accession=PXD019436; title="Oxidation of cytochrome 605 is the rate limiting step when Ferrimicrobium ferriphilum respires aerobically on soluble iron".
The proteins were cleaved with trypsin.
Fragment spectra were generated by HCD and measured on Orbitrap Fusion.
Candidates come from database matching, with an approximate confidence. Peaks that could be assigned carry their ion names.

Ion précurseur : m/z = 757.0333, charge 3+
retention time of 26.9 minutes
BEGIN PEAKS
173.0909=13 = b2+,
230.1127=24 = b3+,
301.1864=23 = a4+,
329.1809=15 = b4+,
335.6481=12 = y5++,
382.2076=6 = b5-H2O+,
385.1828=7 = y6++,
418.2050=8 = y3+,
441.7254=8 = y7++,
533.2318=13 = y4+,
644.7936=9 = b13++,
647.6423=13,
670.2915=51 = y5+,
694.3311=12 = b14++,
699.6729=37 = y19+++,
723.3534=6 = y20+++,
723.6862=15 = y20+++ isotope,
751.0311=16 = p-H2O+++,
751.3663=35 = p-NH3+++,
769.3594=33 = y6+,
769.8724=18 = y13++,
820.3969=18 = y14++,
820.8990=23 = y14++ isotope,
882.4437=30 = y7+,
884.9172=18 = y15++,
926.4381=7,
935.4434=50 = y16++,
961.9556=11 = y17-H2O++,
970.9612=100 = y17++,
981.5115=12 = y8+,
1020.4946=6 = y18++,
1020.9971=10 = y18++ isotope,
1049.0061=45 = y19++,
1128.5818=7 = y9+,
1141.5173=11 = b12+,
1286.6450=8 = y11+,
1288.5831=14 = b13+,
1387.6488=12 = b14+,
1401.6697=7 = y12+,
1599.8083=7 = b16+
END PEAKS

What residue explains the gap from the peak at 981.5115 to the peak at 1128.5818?
The spacing comes out at 147.0703. That corresponds to phenylalanine (F), residue mass 147.0684.

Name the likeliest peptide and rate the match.
TAGVATETHDSAFVLVHDNER
P(correct): 0.99